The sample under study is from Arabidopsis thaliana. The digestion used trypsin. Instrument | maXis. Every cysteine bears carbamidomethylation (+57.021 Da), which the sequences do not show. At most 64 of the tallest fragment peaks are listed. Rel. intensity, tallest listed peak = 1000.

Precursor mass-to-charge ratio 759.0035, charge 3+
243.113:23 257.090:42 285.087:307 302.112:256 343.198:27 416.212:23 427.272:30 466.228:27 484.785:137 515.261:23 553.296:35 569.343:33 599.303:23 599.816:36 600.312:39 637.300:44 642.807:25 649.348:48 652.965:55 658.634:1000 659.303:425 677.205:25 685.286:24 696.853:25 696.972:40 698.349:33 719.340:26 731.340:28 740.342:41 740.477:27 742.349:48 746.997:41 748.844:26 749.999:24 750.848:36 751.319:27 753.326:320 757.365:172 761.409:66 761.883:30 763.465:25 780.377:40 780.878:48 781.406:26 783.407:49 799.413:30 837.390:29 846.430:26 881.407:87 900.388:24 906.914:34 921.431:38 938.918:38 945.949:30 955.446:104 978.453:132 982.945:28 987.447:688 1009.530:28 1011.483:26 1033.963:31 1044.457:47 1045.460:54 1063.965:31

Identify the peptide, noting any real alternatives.
WDPDSDM(ox)DVDDDRKPIPSR - 99%

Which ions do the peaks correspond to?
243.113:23[n/a] 257.090:42[n/a] 285.087:307[n/a] 302.112:256[b2] 343.198:27[n/a] 416.212:23[n/a] 427.272:30[y7++] 466.228:27[n/a] 484.785:137[y8++] 515.261:23[n/a] 553.296:35[n/a] 569.343:33[y5] 599.303:23[n/a] 599.816:36[y10++] 600.312:39[y10++ iso1] 637.300:44[n/a] 642.807:25[n/a] 649.348:48[y11++] 652.965:55[n/a] 658.634:1000[y17+++] 659.303:425[n/a] 677.205:25[internal PDSDM(ox)D] 685.286:24[n/a] 696.853:25[n/a] 696.972:40[y18+++] 698.349:33[y12-NH3++] 719.340:26[n/a] 731.340:28[n/a] 740.342:41[n/a] 740.477:27[n/a] 742.349:48[n/a] 746.997:41[n/a] 748.844:26[n/a] 749.999:24[n/a] 750.848:36[n/a] 751.319:27[n/a] 753.326:320[precursor-NH3+++] 757.365:172[n/a] 761.409:66[n/a] 761.883:30[n/a] 763.465:25[n/a] 780.377:40[y13++] 780.878:48[y13++ iso1] 781.406:26[n/a] 783.407:49[n/a] 799.413:30[n/a] 837.390:29[n/a] 846.430:26[n/a] 881.407:87[y15++] 900.388:24[n/a] 906.914:34[n/a] 921.431:38[n/a] 938.918:38[y16++] 945.949:30[n/a] 955.446:104[y17-CH4SO++] 978.453:132[y17-H2O++] 982.945:28[n/a] 987.447:688[y17++] 1009.530:28[n/a] 1011.483:26[n/a] 1033.963:31[n/a] 1044.457:47[n/a] 1045.460:54[n/a] 1063.965:31[n/a]